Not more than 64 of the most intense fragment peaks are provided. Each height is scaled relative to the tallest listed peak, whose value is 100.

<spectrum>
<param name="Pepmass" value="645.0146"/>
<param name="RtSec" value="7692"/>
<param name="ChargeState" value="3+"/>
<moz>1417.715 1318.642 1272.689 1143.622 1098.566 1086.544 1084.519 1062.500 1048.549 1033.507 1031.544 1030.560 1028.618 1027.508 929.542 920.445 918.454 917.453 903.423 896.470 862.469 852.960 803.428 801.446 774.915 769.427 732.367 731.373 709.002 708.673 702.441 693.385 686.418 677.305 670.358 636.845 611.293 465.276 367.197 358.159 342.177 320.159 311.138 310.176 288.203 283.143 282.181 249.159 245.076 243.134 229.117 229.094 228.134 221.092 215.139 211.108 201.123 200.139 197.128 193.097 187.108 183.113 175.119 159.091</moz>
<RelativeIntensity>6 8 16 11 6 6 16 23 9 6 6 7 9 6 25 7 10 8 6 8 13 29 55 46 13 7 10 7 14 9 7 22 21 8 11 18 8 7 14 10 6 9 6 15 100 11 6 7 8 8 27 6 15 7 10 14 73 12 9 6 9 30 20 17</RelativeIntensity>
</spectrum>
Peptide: EVVGYIEDVKN(deam)GIIDIR
Match confidence: almost certain, 99%
Modified residues: deamidation on N11
Elemental formula: C86H141N21O29
Calculated monoisotopic mass: 1932.0204 Da
Backbone bonds with an ion: 12 of 16
Order taken from the database: E1-V2, E7-D8, G12-I13, I14-D15
Peak annotations:
| m/z | ion |
|---|---|
| 175.119 | y1 |
| 193.097 | int(GY-CO) |
| 201.123 | a2 |
| 211.108 | b2-H2O |
| 215.139 | int(IE-CO) |
| 221.092 | int(GY) |
| 229.117 | b2 |
| 243.134 | int(IE) |
| 245.076 | int(ED) |
| 288.203 | y2 |
| 310.176 | b3-H2O |
| 320.159 | int(VGY) |
| 358.159 | int(IED) |
| 367.197 | b4-H2O |
| 465.276 | y8²⁺ |
| 636.845 | y11²⁺ |
| 686.418 | y6 |
| 693.385 | y12²⁺ |
| 774.915 | y13²⁺ |
| 801.446 | y7 |
| 803.428 | y14²⁺ |
| 852.960 | y15²⁺ |
| 929.542 | y8 |
| 1028.618 | y9 |
| 1272.689 | y11 |
| 1417.715 | b13 |

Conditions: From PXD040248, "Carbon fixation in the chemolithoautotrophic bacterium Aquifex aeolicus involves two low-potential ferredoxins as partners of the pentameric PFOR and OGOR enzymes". The sample was taken from Aquifex aeolicus. Recorded for this sample: strain: VF5; material: cells; medium: SME mineral medium with thiosulfate under H2/CO2; time: late exponential phase; extract: total protein extract (5% SDS), S-Trap digestion. Digestion: trypsin. MS/MS on Q Exactive, fragmentation by HCD.